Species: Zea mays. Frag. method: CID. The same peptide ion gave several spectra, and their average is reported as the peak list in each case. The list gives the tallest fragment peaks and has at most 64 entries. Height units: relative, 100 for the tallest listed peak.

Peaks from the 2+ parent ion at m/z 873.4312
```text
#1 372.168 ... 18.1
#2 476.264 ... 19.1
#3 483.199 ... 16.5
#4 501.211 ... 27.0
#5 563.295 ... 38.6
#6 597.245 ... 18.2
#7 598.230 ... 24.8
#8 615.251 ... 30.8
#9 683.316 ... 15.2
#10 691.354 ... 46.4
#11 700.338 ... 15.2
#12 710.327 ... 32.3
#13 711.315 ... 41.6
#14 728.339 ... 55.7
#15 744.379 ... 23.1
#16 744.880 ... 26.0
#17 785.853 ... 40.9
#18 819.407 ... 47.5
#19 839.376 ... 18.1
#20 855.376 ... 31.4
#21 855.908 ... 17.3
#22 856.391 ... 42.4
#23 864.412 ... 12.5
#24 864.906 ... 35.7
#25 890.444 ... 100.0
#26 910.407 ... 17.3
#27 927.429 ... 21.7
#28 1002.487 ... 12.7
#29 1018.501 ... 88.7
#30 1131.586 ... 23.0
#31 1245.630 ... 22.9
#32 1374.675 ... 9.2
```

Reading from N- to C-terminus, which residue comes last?
Lysine (K)

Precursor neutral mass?
Neutral mass: 1744.848 Da; formula: (m/z − 1.00728) × 2.

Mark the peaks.
y(4) at 476.264; y(5) +S at 563.295; y(6) +Q at 691.354; y(7) +Q at 819.407; y(8) +A at 890.444; y(9) +Q at 1018.501; y(10) +L at 1131.586; y(11) +N at 1245.630; y(12) +E at 1374.675; y(13)^2 +L at 744.379; b(3) +EEL at 372.168; b(4) +E at 501.211; b(5) +N at 615.251; b(6) +L at 728.339; b(7) +Q at 856.391; b(8) +A at 927.429; b(4)-18 at 483.199; b(5)-18 at 597.245; b(5)-17 at 598.230; b(6)-18 at 710.327; b(6)-17 at 711.315; b(7)-17 at 839.376; b(8)-17 at 910.407; a(6) at 700.338; p-18^2 at 864.412; p-17^2 at 864.906; y(13)^2 13C at 744.880

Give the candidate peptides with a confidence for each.
EELENLQAQQSSLEK
Confidence: 99%
Competing matches: none close

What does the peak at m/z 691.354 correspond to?
Assignment for m/z 691.354: y(6), i.e. the last 6 residues (QSSLEK), charge 1+.

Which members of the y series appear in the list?
y4, y5, y6, y7, y8, y9, y10, y11, y12 and y13.